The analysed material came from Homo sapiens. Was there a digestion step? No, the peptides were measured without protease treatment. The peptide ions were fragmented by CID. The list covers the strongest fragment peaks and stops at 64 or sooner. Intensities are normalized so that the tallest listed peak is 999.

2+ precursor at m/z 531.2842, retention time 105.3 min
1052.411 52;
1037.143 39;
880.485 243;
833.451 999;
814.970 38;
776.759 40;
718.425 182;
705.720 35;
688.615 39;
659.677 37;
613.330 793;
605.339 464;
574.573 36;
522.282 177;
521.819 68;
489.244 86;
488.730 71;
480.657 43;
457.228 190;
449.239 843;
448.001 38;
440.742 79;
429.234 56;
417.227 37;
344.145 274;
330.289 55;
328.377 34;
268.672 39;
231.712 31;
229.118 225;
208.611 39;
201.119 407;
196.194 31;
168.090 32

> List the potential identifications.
{"DIDIRPGLY": "99%"}

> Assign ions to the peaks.
mz,ion
449.24,y4
605.34,y5
718.43,y6
833.45,y7
417.23,y7^2+
229.12,b2
344.15,b3
457.23,b4
613.33,b5
880.49,b8
440.74,b8^2+
429.23,a4
522.28,p-H2O^2+